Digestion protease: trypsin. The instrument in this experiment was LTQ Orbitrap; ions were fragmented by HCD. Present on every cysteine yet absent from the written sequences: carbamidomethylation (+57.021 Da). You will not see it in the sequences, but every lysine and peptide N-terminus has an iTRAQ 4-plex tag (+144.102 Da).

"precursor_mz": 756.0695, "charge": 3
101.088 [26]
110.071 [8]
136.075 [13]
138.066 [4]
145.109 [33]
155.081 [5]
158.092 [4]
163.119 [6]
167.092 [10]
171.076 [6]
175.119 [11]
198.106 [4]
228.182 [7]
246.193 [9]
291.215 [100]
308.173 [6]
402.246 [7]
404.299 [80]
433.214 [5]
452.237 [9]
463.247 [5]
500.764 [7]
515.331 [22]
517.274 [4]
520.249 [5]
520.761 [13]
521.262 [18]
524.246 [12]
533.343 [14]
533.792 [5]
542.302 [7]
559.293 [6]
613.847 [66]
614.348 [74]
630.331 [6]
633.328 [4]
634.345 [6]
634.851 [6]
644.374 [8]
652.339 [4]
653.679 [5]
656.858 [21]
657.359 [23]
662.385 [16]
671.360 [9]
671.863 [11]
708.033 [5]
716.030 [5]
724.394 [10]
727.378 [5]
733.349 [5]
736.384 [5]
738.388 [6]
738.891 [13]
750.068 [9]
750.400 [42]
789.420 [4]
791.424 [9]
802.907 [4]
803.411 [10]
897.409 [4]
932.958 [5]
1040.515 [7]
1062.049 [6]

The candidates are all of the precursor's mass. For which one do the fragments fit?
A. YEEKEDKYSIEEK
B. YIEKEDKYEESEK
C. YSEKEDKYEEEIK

Answer: C (YSEKEDKYEEEIK). The counts of b and y ions that match are 4 for A, 3 for B and 15 for C.

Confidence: 0.99
Peak assignments:
mz,ion
291.215,y1
404.299,y2
533.343,y3
662.385,y4
791.424,y5
613.847,y7^2
671.360,y8^2
653.679,y12^3
308.173,b1
524.246,b3
463.247,b5^2
1040.515,b6
520.761,b6^2
656.858,b7^2
738.388,b8^2
802.907,b9^2
515.331,y3-18
644.374,y4-18
750.068,p-18^3
750.400,p-17^3
402.246,internal-EK
517.274,internal-KED
136.075,immonium Y
145.109,whole tag
614.348,y7^2 M+1
657.359,b7^2 M+1
671.863,y8^2 M+1